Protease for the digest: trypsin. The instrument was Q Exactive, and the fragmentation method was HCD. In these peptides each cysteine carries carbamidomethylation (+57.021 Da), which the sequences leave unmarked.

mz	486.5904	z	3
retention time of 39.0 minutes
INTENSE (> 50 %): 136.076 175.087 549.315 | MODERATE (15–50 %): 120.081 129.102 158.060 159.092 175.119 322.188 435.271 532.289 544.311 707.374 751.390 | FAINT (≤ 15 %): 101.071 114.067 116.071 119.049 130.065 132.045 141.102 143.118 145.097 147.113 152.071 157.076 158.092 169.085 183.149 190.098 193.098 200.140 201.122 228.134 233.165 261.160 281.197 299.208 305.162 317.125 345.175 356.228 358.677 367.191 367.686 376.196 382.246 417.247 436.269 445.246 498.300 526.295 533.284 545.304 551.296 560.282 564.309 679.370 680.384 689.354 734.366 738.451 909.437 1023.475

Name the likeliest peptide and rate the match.
KAVTSGYW(+15.99)NLFR - highly likely

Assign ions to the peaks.
136.076,Imm-Y
549.315,y4
322.188,y2
707.374,b7
435.271,y3
544.311,b6
751.390,y5
175.119,y1
120.081,Imm-F
532.289,y4-17
159.092,Imm-W
734.366,y5-17
526.295,b6-18
305.162,y2-17
367.686,y5-17^2
158.092,y1-17
299.208,b3
317.125,int. W(+15.99)N
376.196,y5^2
382.246,b4-18
560.282,b10-17^2
281.197,b3-18
200.140,b2
141.102,b3-18^2
228.134,int. NL
201.122,int. VT
233.165,int. LF-28
261.160,int. LF
345.175,int. VTSG

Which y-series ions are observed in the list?
y1, y2, y3, y4 and y5.

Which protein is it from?
Pyruvate:ferredoxin oxidoreductase (nifJ, B0MBA7, Anaerostipes caccae), residues 1094 to 1105.

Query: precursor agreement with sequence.
With a calculated m/z of 486.5894, the error comes to +2.1 ppm.